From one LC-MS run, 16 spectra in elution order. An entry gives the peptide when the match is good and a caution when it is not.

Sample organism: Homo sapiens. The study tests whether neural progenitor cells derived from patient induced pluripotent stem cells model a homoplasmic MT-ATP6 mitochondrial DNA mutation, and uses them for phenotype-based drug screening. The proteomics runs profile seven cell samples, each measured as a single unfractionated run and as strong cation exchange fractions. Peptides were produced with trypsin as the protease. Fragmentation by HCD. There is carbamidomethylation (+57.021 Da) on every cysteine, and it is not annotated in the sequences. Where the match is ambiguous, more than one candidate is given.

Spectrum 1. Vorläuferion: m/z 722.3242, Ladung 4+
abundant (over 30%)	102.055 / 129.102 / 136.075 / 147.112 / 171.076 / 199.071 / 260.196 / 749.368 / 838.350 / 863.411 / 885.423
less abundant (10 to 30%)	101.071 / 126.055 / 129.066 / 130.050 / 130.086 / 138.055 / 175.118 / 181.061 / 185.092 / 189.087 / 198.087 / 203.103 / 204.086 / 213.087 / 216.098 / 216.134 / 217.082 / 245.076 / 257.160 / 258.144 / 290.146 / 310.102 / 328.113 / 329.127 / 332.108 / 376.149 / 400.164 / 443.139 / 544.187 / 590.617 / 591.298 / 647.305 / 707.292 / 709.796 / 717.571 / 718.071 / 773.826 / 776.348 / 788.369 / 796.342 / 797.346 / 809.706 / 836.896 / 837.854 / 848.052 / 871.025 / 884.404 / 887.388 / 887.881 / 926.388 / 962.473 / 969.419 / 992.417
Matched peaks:
147.112: y1
260.196: y2
591.298: y5
749.368: y7
863.411: y8
962.473: y9
216.098: b2
129.102: y1-H2O
130.086: y1-NH3
198.087: b2-H2O
199.071: b2-NH3
328.113: b3-NH3
443.139: b4-NH3
544.187: b5-NH3
101.071: a1
717.571: p-H2O^4
332.108: int. SED
102.055: imm. E
Candidate: QSEDTNTESKESDTKNEVNGTSEDIK selected as M+1, probability 85%
Elemental formula: C113H185N33O55 | Order not fixed by the main ion series: Q1-S2, E3-E17, G20-T21, S22-D24

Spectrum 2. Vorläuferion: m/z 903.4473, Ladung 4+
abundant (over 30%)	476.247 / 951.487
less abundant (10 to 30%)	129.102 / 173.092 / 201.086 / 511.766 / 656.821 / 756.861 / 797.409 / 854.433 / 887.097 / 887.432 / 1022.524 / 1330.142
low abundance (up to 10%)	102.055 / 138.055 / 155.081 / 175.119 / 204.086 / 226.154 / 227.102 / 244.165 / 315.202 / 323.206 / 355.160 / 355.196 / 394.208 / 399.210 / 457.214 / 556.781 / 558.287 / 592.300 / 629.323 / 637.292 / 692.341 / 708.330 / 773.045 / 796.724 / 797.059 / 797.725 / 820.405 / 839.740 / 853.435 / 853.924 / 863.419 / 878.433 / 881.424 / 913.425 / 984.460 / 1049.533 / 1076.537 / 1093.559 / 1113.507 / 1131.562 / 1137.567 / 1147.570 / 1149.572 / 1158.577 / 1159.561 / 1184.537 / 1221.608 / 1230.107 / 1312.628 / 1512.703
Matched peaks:
244.165: y2
315.202: y3
558.287: y6
629.323: y7
797.409: y9
399.210: y9^2
854.433: y10
951.487: y11
476.247: y11^2
1022.524: y12
511.766: y12^2
1093.559: y13
1221.608: y14
1049.533: y22^2
1149.572: y24^2
201.086: b2
913.425: b9
457.214: b9^2
984.460: b10
1113.507: b11
1184.537: b12
1312.628: b13
656.821: b13^2
692.341: b14^2
1512.703: b15
756.861: b15^2
797.059: b23^3
839.740: b24^3
863.419: b25^3
1330.142: b26^2
887.097: b26^3
129.102: y1-H2O
226.154: y2-H2O
1076.537: y13-NH3
173.092: a2
155.081: int. PG
227.102: int. EP
323.206: int. PPK
355.160: int. PEQ
355.196: int. PEK
394.208: int. PGPAA
102.055: imm. E
887.432: b26^3 iso1
Candidate: AEPEKTEGAAEAKAEPPKAPEQEQAAPGPAAGGEAPK selected as M+1, probability 90%
Elemental formula: C154H245N43O57 | Order not fixed by the main ion series: A1-E2, P3-A9, P16-E23, P29-A30, G32-E34, P36-K37

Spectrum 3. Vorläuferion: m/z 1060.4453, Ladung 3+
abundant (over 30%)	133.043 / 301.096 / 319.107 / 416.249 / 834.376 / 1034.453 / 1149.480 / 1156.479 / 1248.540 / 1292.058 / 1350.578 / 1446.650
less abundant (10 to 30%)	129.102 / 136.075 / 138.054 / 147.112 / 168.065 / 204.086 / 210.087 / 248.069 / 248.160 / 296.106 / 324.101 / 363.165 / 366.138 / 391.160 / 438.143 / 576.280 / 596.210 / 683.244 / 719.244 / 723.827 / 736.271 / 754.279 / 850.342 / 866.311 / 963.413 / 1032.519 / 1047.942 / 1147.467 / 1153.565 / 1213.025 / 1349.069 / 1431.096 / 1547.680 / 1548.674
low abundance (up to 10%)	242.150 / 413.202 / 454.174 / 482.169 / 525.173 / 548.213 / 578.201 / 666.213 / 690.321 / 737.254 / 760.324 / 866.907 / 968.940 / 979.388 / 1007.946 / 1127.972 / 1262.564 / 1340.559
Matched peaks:
147.112: y1
248.160: y2
416.249: y4
576.280: y5
690.321: y6
834.376: y8
963.413: y9
1034.453: y10
1149.480: y11
1262.564: y12
1446.650: y14
723.827: y14^2
866.907: y17^2
1127.972: y21^2
1156.479: y22^2
1213.025: y23^2
1248.540: y24^2
1292.058: y25^2
1349.069: y26^2
319.107: b3
482.169: b4
596.210: b5
683.244: b6
754.279: b7
129.102: y1-H2O
760.324: y7-NH3
1147.467: y22-H2O^2
1340.559: y26-NH3^2
301.096: b3-H2O
578.201: b5-H2O
666.213: b6-NH3
736.271: b7-H2O
737.254: b7-NH3
850.342: b8-NH3
454.174: a4
242.150: int. ALG
248.069: int. SC
296.106: int. CY-CO
324.101: int. CY
413.202: int. PSLD
438.143: int. CYN
525.173: int. SCYN
133.043: imm. C(cam)
136.075: imm. Y
Candidate: ASCYNSALGCCSDGKTPSLDAEGSNCPATK selected as M+1, probability 90%
Elemental formula: C125H200N38O51S4 | Order not fixed by the main ion series: A1-C3, C10-D13, G14-T16, P17-S18, G23-S24, P27-A28

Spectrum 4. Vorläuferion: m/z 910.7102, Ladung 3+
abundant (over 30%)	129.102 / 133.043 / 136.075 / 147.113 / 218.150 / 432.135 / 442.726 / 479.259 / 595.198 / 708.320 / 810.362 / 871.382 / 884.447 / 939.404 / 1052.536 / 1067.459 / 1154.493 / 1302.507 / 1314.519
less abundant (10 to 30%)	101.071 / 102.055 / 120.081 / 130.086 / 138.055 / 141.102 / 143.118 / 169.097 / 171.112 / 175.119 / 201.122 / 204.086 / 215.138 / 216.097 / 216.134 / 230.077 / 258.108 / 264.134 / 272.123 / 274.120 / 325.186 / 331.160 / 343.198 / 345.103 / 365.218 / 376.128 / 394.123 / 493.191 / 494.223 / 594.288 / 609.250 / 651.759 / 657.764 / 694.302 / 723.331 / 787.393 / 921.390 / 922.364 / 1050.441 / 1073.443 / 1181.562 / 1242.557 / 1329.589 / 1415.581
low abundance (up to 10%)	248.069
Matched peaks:
147.113: y1
218.150: y2
365.218: y3
479.259: y4
594.288: y5
723.331: y6
810.362: y7
939.404: y8
1067.459: y9
1154.493: y10
1314.519: y11
657.764: y11^2
216.134: b2
331.160: b3
494.223: b4
609.250: b5
708.320: b6
871.382: b7
1073.443: b9
1302.507: b11
651.759: b11^2
1415.581: b12
129.102: y1-H2O
130.086: y1-NH3
201.122: y2-NH3
921.390: y8-H2O
1050.441: y9-NH3
216.097: int. SQ
230.077: int. DN
248.069: int. CS
258.108: int. QE
274.120: int. IC
345.103: int. DND
376.128: int. CSQ
394.123: int. DYD
432.135: int. SDND
493.191: int. DYDV
101.071: imm. Q
102.055: imm. E
120.081: imm. F
133.043: imm. C(cam)
136.075: imm. Y
Candidate: SKDYDVYSDNDICSQESEDNFAK selected as M+1, probability 90%
Elemental formula: C113H165N29O48S | Order not fixed by the main ion series: S1-K2, S8-D9, N10-D11

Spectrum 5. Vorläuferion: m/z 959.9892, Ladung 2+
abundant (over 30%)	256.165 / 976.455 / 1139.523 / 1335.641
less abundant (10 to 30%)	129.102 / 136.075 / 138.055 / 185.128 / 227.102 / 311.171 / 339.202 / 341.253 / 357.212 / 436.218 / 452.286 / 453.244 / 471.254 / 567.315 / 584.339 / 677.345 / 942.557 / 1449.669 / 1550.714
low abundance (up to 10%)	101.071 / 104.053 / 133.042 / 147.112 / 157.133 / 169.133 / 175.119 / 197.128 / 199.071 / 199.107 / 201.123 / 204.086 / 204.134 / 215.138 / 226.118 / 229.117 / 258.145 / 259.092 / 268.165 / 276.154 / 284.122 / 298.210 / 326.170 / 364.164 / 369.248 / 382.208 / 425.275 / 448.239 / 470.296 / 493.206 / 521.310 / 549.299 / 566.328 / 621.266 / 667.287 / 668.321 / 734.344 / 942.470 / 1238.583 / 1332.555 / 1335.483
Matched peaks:
147.112: y1
276.154: y2
448.239: y4
677.345: y6
976.455: y9
1139.523: y10
1238.583: y11
1335.641: y12
668.321: y12^2
1449.669: y13
1550.714: y14
185.128: b2
256.165: b3
369.248: b4
470.296: b5
584.339: b6
129.102: y1-H2O
258.145: y2-H2O
452.286: b5-H2O
566.328: b6-H2O
567.315: b6-NH3
157.133: a2
341.253: a4
169.133: int. PV-CO
197.128: int. PV
215.138: int. LT
311.171: int. NPV
357.212: int. AALT
101.071: imm. Q
136.075: imm. Y
Candidate: IAALTNPVYPSDQTTAEK, probability 99%
Elemental formula: C84H135N21O30 | Order not fixed by the main ion series: I1-A2, P10-D12, Q13-T14, T15-A16

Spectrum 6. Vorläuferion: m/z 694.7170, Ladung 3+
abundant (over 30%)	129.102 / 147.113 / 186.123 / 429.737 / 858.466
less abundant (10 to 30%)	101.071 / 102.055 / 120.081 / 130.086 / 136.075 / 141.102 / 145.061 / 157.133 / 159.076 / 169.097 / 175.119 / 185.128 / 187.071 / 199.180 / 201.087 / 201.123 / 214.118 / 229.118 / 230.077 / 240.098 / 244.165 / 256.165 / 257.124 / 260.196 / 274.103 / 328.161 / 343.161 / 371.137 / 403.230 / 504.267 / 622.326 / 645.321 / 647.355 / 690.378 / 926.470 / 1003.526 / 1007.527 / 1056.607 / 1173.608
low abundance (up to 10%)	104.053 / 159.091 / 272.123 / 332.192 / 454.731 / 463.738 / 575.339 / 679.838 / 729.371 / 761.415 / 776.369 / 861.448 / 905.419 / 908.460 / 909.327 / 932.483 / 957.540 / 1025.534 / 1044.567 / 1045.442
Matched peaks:
147.113: y1
332.192: y3
403.230: y4
690.378: y7
761.415: y8
858.466: y9
429.737: y9^2
957.540: y10
1056.607: y11
257.124: b3
328.161: b4
926.470: b9
1025.534: b10
129.102: y1-H2O
130.086: y1-NH3
201.123: y2-NH3
240.098: b3-NH3
908.460: b9-H2O
1007.527: b10-H2O
343.161: int. PASS
101.071: imm. Q
Candidate: AANAIQQQTVVVPASSLANAK selected as M+1, probability 90%
Elemental formula: C89H153N27O30 | Order not fixed by the main ion series: A1-N3, I5-T9, S15-L17, N19-A20

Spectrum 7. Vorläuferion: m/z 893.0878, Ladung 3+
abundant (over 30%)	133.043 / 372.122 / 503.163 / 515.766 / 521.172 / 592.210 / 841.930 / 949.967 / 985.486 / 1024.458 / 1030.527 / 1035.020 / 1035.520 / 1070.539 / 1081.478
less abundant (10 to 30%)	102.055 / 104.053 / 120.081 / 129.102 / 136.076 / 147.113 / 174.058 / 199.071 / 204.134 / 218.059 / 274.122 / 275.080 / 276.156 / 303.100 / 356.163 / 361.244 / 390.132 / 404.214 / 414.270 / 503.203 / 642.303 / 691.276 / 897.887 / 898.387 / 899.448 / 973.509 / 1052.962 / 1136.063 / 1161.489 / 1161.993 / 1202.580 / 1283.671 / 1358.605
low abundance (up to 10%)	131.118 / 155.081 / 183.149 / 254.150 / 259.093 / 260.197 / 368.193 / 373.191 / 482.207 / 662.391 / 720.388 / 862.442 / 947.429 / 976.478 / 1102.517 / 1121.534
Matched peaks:
862.442: y9
1030.527: y11
515.766: y11^2
1283.671: y14
720.388: y15^2
841.930: y18^2
899.448: y19^2
949.967: y20^2
985.486: y21^2
1035.020: y22^2
1070.539: y23^2
976.478: y21-H2O^2
254.150: int. PGV
102.055: imm. E
104.053: imm. M
1035.520: y22^2 iso1
Candidate: [+43.0058]-MESM[+15.9949]AVATDGGERPGVPAGSGLSASQR, probability 70%; [+43.0058]-M[+15.9949]ESMAVATDGGERPGVPAGSGLSASQR, probability 20%
Same sequence; the site is what is uncertain.

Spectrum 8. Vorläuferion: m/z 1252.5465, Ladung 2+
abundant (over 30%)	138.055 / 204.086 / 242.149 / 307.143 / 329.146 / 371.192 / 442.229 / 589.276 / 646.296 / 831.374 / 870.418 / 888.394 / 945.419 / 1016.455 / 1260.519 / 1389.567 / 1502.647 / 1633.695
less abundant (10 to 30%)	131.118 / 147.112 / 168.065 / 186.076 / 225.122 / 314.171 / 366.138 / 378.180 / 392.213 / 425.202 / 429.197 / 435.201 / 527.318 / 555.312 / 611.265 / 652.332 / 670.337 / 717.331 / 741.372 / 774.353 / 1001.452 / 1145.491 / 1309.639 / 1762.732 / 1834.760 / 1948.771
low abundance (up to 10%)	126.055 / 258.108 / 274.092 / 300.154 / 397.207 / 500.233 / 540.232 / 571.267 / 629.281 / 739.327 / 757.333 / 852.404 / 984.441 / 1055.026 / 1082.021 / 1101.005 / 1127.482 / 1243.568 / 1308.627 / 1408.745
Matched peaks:
147.112: y1
307.143: y2
378.180: y3
435.201: y4
589.276: y6
646.296: y7
717.331: y8
774.353: y9
831.374: y10
888.394: y11
945.419: y12
1016.455: y13
1145.491: y14
1260.519: y15
1389.567: y16
1502.647: y17
1633.695: y18
1762.732: y19
242.149: b2
371.192: b3
442.229: b4
555.312: b5
670.337: b6
741.372: b7
870.418: b8
1001.452: b9
757.333: y9-NH3
1127.482: y14-H2O
225.122: b2-NH3
425.202: b4-NH3
652.332: b6-H2O
852.404: b8-H2O
984.441: b9-NH3
527.318: a5
258.108: int. QE
300.154: int. ALD
314.171: int. EAL
329.146: int. QEA
429.197: int. EALD
Candidate: LQEALDAEMLEDEAGGGGAGPGGACK selected as M+1, probability 90%
Elemental formula: C101H163N29O41S2 | Order not fixed by the main ion series: L1-Q2, P21-G22

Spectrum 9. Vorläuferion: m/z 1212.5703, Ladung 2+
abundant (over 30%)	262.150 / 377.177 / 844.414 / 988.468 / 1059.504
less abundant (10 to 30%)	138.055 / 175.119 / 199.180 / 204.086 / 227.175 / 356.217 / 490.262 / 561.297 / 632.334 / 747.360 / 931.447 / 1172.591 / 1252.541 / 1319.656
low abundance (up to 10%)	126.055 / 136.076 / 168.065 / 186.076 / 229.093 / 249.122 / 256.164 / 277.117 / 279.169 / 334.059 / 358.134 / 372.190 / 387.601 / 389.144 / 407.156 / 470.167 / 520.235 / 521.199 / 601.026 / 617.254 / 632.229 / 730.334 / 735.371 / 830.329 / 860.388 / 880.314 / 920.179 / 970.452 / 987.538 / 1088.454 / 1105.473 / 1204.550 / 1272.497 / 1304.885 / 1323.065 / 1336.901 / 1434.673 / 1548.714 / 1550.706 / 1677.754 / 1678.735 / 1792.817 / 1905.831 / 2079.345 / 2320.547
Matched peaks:
175.119: y1
262.150: y2
377.177: y3
490.262: y4
561.297: y5
632.334: y6
844.414: y8
931.447: y9
988.468: y10
1059.504: y11
1172.591: y12
1319.656: y13
1434.673: y14
1548.714: y15
227.175: b2
356.217: b3
747.360: b6
1105.473: b9
1252.541: b10
970.452: y10-H2O
730.334: b6-NH3
1088.454: b9-NH3
199.180: a2
229.093: int. NN
256.164: int. AAI
358.134: int. NNE
389.144: int. EYN-H2O
407.156: int. EYN
520.235: int. LEYN
521.199: int. EYNN
136.076: imm. Y
Candidate: ILEYNNENDFLAGSPDAAIDSR, probability 99%
Elemental formula: C104H158N28O39 | Order not fixed by the main ion series: Y4-N6, P15-D16

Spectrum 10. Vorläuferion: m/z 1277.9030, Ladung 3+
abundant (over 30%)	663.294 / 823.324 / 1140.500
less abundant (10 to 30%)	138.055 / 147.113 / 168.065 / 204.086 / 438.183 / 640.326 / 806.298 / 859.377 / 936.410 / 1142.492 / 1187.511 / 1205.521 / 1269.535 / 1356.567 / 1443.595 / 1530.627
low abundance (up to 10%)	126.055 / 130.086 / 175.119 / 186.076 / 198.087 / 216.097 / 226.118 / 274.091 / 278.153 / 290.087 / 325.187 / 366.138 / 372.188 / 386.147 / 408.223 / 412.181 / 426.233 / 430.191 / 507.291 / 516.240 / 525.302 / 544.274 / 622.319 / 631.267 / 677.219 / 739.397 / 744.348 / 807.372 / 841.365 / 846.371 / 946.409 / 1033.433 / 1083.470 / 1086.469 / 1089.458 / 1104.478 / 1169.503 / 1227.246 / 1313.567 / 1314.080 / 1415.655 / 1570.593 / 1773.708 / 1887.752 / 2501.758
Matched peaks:
147.113: y1
278.153: y2
438.183: y3
663.294: y5
823.324: y6
936.410: y7
1083.470: y8
1140.500: y9
1269.535: y10
1356.567: y11
1443.595: y12
1530.627: y13
1773.708: y15
1887.752: y16
1313.567: y23^2
372.188: b4
516.240: b6
631.267: b7
744.348: b8
859.377: b9
946.409: b10
1033.433: b11
1104.478: b12
1205.521: b13
1415.655: b15
130.086: y1-NH3
806.298: y6-NH3
1142.492: y20-H2O^2
226.118: b3-H2O
412.181: b5-NH3
841.365: b9-H2O
1086.469: b12-H2O
1187.511: b13-H2O
198.087: int. SQ-H2O
216.097: int. SQ
325.187: int. PIN
386.147: int. CPQ
426.233: int. TPIN
430.191: int. NTVD
525.302: int. PINTV
640.326: int. PINTVD
1314.080: y23^2 iso1
Candidate: VGSQGSDLDSSATPINTVDVNNESSSEGFICPQCMK selected as M+1, probability 85%
Elemental formula: C155H248N44O63S3 | Order not fixed by the main ion series: V1-Q4, G5-S6, P14-I15, N16-V20, N22-E23, P32-Q33

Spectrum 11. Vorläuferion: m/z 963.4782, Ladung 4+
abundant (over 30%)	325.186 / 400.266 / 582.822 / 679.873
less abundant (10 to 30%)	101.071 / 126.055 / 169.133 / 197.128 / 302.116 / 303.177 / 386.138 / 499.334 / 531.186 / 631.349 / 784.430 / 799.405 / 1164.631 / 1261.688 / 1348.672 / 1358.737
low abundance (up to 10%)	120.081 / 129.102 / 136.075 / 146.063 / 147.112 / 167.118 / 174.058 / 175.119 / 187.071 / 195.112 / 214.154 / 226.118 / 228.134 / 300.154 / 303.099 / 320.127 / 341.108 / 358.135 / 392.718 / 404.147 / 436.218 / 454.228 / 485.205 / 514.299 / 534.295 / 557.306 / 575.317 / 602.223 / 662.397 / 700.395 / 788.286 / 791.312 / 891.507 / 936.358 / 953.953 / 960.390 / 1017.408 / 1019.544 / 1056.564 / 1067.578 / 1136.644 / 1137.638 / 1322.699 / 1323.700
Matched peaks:
175.119: y1
303.177: y2
784.430: y7
392.718: y7^2
1067.578: y10
534.295: y10^2
1164.631: y11
582.822: y11^2
1261.688: y12
631.349: y12^2
1358.737: y13
679.873: y13^2
791.312: b14^2
167.118: int. PP-CO
169.133: int. PV-CO
187.071: int. AD
195.112: int. PP
197.128: int. PV
226.118: int. QP
228.134: int. VQ
325.186: int. PVQ
454.228: int. EPVQ
575.317: int. PPPPSV
101.071: imm. Q
120.081: imm. F
Candidate: SNKFQNSSVEDDDDVVFIEPVQPPPPSVPVVADQR, probability 60%

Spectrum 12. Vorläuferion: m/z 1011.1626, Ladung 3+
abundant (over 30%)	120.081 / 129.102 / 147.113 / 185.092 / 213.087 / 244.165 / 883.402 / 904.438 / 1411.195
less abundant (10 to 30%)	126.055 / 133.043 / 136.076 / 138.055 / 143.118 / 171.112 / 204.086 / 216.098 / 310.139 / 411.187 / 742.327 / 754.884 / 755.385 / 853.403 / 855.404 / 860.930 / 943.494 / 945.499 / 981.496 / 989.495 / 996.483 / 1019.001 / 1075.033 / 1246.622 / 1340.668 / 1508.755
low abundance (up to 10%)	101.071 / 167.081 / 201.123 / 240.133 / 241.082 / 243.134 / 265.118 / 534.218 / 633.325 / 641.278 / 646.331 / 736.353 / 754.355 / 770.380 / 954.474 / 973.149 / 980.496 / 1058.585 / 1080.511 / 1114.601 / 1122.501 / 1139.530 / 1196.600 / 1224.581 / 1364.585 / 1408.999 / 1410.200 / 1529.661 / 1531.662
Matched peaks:
147.113: y1
633.325: y6
770.380: y7
1340.668: y12
1508.755: y14
754.884: y14^2
860.930: y16^2
904.438: y17^2
1075.033: y20^2
1246.622: y23^2
1410.200: y26^2
213.087: b2
310.139: b3
411.187: b4
641.278: b6
754.355: b7
883.402: b8
996.483: b9
1224.581: b11
129.102: y1-H2O
736.353: b7-H2O
185.092: a2
855.404: a8
1196.600: a11
216.098: int. SQ
243.134: int. LE
101.071: imm. Q
755.385: y14^2 iso1
Candidate: DPPTETLELEVSPDPASQILEHTQGAEK, probability 99%
Elemental formula: C130H207N33O50 | Order not fixed by the main ion series: D1-P2, E10-V11, P13-D14, P15-A16, S17-E21, T23-E27

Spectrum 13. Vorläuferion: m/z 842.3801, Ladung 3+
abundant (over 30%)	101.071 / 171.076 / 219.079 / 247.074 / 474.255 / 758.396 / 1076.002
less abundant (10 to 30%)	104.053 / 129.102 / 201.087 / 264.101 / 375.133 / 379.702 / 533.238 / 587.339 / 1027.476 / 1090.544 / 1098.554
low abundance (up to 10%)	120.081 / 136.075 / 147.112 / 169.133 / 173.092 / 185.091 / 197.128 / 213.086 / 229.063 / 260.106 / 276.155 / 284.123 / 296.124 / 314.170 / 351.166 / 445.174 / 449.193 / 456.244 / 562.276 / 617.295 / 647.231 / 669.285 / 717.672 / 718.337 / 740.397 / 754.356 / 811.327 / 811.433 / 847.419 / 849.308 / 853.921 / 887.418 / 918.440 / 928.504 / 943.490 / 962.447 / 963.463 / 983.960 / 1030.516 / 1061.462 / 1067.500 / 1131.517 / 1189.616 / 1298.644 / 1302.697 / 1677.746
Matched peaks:
147.112: y1
276.155: y2
474.255: y4
587.339: y5
847.419: y7
962.447: y8
1090.544: y9
1189.616: y10
1302.697: y11
853.921: y15^2
918.440: y16^2
983.960: y17^2
1027.476: y18^2
1076.002: y19^2
717.672: y19^3
247.074: b2
375.133: b3
129.102: y1-H2O
456.244: y4-H2O
1131.517: y20-NH3^2
229.063: b2-H2O
219.079: a2
185.091: int. PS
260.106: int. MQ
445.174: int. PSME
647.231: int. PSMESD
101.071: imm. Q
104.053: imm. M
Candidate: DMQPSMESDMALVKDMELPTEK, probability 99%
Elemental formula: C104H173N25O39S4 | Order not fixed by the main ion series: D1-M2, S8-A11, M16-E17, P19-T20

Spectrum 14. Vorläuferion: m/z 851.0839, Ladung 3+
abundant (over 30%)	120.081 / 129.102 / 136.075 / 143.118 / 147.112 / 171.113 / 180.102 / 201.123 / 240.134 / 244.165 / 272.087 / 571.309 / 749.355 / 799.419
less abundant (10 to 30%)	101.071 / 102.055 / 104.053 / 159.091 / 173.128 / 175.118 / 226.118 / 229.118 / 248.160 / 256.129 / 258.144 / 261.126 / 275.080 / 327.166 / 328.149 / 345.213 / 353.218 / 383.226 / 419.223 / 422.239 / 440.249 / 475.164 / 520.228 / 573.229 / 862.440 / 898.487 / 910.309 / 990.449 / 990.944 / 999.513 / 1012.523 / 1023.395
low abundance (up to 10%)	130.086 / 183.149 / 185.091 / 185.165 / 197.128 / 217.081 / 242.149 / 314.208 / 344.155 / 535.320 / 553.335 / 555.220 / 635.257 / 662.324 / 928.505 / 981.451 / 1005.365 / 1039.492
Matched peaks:
147.112: y1
244.165: y2
345.213: y3
571.309: y5
799.419: y7
898.487: y8
1012.523: y9
129.102: y1-H2O
130.086: y1-NH3
229.118: y4-NH3^2
272.087: b3-H2O
314.208: int. LTV
328.149: int. PET
344.155: int. TQN
101.071: imm. Q
102.055: imm. E
104.053: imm. M
Candidate: DSSSMM[+15.9949]QTLLTVTQNVEVPETPK, probability 60%; DSSSM[+15.9949]MQTLLTVTQNVEVPETPK, probability 30%
Same sequence; the site is what is uncertain.

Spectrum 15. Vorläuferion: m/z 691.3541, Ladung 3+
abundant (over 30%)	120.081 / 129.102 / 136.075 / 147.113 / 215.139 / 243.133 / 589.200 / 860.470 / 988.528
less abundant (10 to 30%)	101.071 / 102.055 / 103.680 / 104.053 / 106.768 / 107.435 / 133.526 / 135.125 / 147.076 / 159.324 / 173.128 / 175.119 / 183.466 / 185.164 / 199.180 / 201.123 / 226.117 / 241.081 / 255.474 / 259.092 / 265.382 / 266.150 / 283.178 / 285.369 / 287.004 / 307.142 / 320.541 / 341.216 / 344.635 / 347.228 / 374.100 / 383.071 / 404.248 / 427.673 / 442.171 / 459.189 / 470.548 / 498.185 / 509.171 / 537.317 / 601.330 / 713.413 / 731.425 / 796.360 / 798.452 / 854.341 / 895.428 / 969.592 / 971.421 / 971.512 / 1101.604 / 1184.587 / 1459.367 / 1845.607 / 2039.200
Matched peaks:
147.113: y1
347.228: y3
404.248: y4
731.425: y7
860.470: y8
988.528: y9
1101.604: y10
589.200: b5
971.421: b9
129.102: y1-H2O
713.413: y7-H2O
854.341: b8-H2O
101.071: a1
341.216: int. VLQ
102.055: imm. E
Candidate: QCNDAPVSVLQEDIVGSLK, probability 90%
Elemental formula: C87H146N24O32S | Order not fixed by the main ion series: Q1-A5, P6-V9, D13-V15, S17-L18

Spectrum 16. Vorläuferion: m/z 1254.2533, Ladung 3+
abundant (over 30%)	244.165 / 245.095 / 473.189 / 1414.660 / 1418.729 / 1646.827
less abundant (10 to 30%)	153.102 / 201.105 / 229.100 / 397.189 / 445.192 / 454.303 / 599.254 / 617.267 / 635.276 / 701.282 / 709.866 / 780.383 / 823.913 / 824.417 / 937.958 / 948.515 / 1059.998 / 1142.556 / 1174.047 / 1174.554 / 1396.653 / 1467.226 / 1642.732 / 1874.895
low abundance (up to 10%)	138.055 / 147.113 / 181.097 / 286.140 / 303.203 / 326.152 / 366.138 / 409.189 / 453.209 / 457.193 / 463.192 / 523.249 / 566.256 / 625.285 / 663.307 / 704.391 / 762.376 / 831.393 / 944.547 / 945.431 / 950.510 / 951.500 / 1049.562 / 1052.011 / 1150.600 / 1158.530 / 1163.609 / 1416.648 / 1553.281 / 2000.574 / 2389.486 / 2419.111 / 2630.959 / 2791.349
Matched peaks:
147.113: y1
244.165: y2
454.303: y4
704.391: y6
948.515: y8
1049.562: y9
1163.609: y10
1418.729: y13
709.866: y13^2
1646.827: y15
823.913: y15^2
1874.895: y17
937.958: y17^2
1059.998: y19^2
1174.047: y21^2
463.192: b6
635.276: b8
831.393: b10
945.431: b12
1414.660: b17
1642.732: b19
617.267: b8-H2O
1396.653: b17-H2O
201.105: int. PM-CO
229.100: int. PM
245.095: int. PM[+15.9949]
326.152: int. PMP
457.193: int. PMPM
473.189: int. PMPM[+15.9949]
523.249: int. PVGGPD
701.282: int. PMPM[+15.9949]PM
824.417: y15^2 iso1
1174.554: y21^2 iso1
Candidate: GGSGGFTAPVGGPDGTVPMPM[+15.9949]PMPMPSANTPFSYPLPK, probability 75%; GGSGGFTAPVGGPDGTVPM[+15.9949]PMPMPMPSANTPFSYPLPK, probability 10%
Same sequence; the site is what is uncertain.